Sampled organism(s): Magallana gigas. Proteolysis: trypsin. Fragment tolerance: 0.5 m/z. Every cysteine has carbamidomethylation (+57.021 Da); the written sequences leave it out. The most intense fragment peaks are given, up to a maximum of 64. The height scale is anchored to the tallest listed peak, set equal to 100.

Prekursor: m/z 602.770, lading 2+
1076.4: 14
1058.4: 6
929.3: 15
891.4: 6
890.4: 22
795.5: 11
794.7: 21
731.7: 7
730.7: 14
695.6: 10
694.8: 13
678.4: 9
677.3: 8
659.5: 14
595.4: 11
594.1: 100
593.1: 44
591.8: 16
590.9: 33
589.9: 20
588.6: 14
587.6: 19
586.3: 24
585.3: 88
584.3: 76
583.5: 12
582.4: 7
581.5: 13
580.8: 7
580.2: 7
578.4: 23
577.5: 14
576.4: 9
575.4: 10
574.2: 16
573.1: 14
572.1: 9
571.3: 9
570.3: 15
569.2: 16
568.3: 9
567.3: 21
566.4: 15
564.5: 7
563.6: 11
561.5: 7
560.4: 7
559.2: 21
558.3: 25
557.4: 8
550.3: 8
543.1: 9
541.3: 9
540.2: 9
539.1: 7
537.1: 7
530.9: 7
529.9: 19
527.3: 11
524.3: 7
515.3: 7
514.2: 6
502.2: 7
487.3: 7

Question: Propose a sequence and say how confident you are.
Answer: KGEPDSGEEEK [confident]

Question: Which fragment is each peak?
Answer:
- 590.9: y5
- 678.4: y6
- 890.4: y8
- 1076.4: y10
- 527.3: b5
- 929.3: b9
- 594.1: parent-H2O(2+)
- 591.8: y5 isotope
- 891.4: y8 isotope